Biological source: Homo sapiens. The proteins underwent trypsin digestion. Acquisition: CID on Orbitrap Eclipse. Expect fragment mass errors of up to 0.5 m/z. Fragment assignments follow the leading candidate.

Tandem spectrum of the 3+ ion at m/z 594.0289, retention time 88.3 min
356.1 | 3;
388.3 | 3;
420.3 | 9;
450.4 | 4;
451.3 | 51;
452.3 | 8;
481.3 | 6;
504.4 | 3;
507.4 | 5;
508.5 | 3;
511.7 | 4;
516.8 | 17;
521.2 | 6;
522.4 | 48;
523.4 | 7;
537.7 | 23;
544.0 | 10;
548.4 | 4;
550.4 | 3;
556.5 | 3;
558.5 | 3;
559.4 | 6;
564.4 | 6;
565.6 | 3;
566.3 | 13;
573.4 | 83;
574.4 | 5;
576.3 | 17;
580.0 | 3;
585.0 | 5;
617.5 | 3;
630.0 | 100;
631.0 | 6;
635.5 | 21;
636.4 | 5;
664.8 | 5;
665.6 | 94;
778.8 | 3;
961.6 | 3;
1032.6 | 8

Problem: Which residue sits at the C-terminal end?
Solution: Lysine, K.

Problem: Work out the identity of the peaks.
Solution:
b8++ 630.0
b9++ 665.6
b7++ 573.4
y1 451.3
y2 522.4
y3 635.5
b6++ 516.8
y7-H2O++ 544.0
y1 isotope 452.3
b6 1032.6
y2 isotope 523.4
y3 isotope 636.4
y2-H2O 504.4

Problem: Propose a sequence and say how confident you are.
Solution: (tmtpro)-LEELQDILAK(tmtpro), probability 0.99